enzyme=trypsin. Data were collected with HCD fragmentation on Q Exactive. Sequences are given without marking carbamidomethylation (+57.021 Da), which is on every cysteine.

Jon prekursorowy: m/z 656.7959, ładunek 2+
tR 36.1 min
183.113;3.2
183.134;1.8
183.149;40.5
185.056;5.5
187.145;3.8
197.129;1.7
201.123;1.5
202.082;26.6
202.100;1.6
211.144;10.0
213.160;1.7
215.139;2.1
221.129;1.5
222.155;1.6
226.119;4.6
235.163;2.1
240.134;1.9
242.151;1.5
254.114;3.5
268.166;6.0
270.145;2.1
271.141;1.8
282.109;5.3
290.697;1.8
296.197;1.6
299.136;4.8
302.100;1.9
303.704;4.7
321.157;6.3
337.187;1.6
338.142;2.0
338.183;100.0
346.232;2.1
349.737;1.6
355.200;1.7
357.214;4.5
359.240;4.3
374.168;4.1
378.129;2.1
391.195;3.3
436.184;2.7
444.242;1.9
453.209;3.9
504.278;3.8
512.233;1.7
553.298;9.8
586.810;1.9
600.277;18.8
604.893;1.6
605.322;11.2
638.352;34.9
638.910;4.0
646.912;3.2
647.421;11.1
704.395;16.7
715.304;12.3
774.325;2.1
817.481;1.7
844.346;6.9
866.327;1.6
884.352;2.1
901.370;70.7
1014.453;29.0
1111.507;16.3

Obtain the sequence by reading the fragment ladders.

The uncharged mass of the precursor at m/z 656.7959 (2+) is 1311.577 Da.

y series, C-terminal end first, starting from the mass of water plus a proton (19.018):
y2 338.183: +319.165 = a gap, perhaps R + Y
y3 453.209: +115.026 = D
y4 600.277: +147.068 = F
y5 715.304: +115.027 = D
y6 844.346: +129.042 = E
y7 901.370: +57.024 = G
y8 1014.453: +113.083 = L/I
y9 1111.507: +97.054 = P
What is left from the last y ion to MH+: 201.08 = a gap, perhaps N + S

The b series is read from the N-terminus and starts from a proton (1.007):
b2 202.082: +201.075 = a gap, perhaps N + S
b3 299.136: +97.054 = P

The steps fix [201.075 Da]PLGEDFD[319.165 Da], where a mass stands for residues that they leave open. Leu and Ile weigh the same, so both are written L.

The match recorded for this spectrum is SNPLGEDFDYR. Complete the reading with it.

Gap 201.075 -> SN (201.075)
Gap 319.165 -> YR (319.164)
Whole peptide: calculated 1311.573 Da, measured 1311.577.

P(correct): 99%
Fragment assignments:
338.183 → y2
453.209 → y3
600.277 → y4
715.304 → y5
844.346 → y6
901.370 → y7
1014.453 → y8
1111.507 → y9
202.082 → b2
299.136 → b3
321.157 → y2-NH3
436.184 → y3-NH3
185.056 → b2-NH3
282.109 → b3-NH3
271.141 → a3
183.149 → int(PL-CO)
211.144 → int(PL)
268.166 → int(PLG)
302.100 → int(GED)
378.129 → int(DFD)
512.233 → int(PLGED)